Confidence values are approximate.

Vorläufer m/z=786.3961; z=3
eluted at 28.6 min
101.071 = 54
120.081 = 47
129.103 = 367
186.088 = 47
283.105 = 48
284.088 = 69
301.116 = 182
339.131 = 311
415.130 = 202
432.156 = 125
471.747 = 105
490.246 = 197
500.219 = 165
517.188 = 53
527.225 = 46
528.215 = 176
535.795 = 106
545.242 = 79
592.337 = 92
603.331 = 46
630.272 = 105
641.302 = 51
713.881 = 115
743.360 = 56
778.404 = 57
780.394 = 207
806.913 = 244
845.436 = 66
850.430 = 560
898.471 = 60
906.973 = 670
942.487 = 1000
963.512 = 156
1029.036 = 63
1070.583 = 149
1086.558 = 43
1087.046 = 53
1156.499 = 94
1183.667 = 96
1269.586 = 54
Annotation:
* 101.071 = a1
* 186.088 = b2
* 283.105 = b3-H2O
* 284.088 = b3-NH3
* 301.116 = b3
* 415.130 = b4-NH3
* 432.156 = b4
* 471.747 = y9(2+)
* 490.246 = y4
* 527.225 = b5-H2O
* 528.215 = b5-NH3
* 535.795 = y10(2+)
* 545.242 = b5
* 592.337 = y11(2+)
* 603.331 = y5
* 641.302 = b6-NH3
* 713.881 = y14(2+)
* 778.404 = y15(2+)
* 780.394 = parent-H2O(3+)
* 806.913 = y16(2+)
* 845.436 = y8
* 850.430 = y17(2+)
* 906.973 = y18(2+)
* 942.487 = y9
* 963.512 = y19(2+)
* 1029.036 = y20(2+)
* 1070.583 = y10
* 1086.558 = y21(2+)
* 1156.499 = b12-H2O
* 1183.667 = y11
* 1269.586 = b13-H2O
Proposed sequence: QGDMILSGEGADIKPGNALPMSR (99%)
Mods: none
Error: +6.3 ppm
Explained intensity: 81%
Bonds covered: 14 of 22
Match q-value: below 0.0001
Species: Nitratidesulfovibrio vulgaris
Residues the ladder does not order: Q1-G2, G10-D12, G16-A18, P20-R23

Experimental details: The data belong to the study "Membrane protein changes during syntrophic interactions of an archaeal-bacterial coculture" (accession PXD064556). Species in the dataset: Nitratidesulfovibrio vulgaris str. Hildenborough and Methanococcus maripaludis S2. Sample details: material: whole cells; medium: CCMA medium, anaerobic, 37 °C; time: stationary phase. Protease: trypsin. For these measurements the instrument was Orbitrap Exploris 480 and fragmentation was done by HCD.